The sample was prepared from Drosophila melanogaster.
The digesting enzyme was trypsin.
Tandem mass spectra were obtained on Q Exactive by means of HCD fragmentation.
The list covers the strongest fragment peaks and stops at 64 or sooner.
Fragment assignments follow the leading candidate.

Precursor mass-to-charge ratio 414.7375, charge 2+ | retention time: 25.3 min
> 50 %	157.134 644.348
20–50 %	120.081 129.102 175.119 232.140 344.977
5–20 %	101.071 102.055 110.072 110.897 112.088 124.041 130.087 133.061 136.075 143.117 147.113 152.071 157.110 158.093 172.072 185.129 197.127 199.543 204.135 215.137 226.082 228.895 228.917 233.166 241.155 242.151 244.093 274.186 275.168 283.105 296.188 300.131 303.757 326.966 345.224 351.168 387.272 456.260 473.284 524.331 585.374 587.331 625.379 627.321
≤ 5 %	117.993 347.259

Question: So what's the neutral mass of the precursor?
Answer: In daltons, 827.460, from (m/z − 1.00728) × 2.

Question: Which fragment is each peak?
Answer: 175.119 y1+ +R, 232.140 y2+ +G, 345.224 y3+ +L, 473.284 y4+ +Q, 587.331 y5+ +N, 644.348 y6+ +G, 185.129 b2+ +AL, 242.151 b3+ +G, 157.110 y1-H2O+, 158.093 y1-NH3+, 456.260 y4-NH3+, 627.321 y6-NH3+, 157.134 a2+, 172.072 int GN, 300.131 int GNQ, 101.071 imm. Q, 112.088 imm. R-NH3

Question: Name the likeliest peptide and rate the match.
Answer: {"ALGNQLGR": 0.99}

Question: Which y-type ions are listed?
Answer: y1, y2, y3, y4, y5 and y6.

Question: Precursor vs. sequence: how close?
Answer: Referenced to the computed m/z of 414.7380, the error is -1.1 ppm.

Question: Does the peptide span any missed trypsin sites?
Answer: The peptide contains none.